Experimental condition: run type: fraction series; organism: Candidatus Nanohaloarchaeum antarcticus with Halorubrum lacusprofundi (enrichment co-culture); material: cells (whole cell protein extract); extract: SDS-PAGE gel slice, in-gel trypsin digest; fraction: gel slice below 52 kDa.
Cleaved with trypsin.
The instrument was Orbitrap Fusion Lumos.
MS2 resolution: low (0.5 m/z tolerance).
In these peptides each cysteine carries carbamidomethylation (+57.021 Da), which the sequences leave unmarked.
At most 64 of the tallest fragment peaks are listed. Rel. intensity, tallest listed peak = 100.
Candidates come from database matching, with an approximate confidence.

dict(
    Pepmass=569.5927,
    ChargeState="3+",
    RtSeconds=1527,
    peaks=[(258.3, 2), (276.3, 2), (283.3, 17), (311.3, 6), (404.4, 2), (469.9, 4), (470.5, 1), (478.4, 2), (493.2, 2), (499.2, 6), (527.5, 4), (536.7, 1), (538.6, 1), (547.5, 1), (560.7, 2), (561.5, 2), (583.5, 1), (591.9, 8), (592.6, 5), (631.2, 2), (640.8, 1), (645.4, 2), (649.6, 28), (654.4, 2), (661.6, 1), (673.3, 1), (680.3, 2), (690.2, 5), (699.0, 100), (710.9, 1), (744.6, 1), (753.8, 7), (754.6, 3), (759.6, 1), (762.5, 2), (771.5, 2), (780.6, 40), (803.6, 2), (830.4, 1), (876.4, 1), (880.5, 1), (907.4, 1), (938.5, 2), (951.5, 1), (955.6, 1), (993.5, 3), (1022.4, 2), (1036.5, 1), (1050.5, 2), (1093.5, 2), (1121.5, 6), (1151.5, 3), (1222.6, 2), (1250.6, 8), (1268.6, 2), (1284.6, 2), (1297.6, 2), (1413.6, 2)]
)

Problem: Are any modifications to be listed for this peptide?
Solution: The answer is no.

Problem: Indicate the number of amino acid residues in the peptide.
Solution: The peptide has 14 residues.

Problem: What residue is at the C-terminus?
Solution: K (lysine).

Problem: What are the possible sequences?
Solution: {"FYVDEDRQSYGAEK": "99%"}

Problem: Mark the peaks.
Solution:
699.0: y12++
780.6: y13++
649.6: y11++
283.3: a2
591.9: y10++
311.3: b2
469.9: y8++
1413.6: b12-H2O
404.4: y4

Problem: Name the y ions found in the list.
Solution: y4, y8, y10, y11, y12 and y13.

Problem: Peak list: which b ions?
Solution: b2.

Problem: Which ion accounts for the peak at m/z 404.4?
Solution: Peak m/z 404.4 -> y4: the last 4 residues (GAEK), charge 1+.

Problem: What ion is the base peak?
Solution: m/z 699.0 is identified as y12++, representing the last 12 residues (VDEDRQSYGAEK), charge 2+.